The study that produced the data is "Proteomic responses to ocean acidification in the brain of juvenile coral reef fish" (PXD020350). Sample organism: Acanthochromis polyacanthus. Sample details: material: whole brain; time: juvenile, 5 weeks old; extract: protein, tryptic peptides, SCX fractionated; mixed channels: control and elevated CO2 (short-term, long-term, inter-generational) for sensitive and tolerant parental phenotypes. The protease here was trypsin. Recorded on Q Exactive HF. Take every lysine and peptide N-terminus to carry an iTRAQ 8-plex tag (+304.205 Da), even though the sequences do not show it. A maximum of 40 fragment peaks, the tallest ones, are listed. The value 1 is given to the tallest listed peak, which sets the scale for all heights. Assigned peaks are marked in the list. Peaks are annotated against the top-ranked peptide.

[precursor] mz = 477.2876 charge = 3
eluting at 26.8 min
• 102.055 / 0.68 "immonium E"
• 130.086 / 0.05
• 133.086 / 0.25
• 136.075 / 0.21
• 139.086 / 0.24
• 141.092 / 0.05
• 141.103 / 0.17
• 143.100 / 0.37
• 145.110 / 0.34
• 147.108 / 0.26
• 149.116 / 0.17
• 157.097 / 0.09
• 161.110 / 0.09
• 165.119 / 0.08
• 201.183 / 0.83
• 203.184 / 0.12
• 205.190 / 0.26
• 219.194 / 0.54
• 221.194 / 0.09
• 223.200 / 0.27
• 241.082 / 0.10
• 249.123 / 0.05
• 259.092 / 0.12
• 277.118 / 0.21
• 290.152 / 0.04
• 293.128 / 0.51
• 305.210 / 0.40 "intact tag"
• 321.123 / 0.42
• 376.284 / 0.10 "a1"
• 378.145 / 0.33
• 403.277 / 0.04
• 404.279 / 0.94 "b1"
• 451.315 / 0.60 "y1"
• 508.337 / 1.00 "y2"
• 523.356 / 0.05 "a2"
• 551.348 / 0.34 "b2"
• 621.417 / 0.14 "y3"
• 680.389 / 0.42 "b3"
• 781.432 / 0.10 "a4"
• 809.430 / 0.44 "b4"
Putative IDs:
1. VFEELGK: 0.99
Formula: C52[13C]14H108N14[15N]2O18
Mass error: -2.0 ppm
Explained intensity: 45%
Bond coverage: 6 of 6
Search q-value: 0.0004
Protein: Heat shock protein 4b (A0A3Q1GC59)
Protein positions: 702-708
Protein's organism: Acanthochromis polyacanthus
Observed mass: 1428.841 Da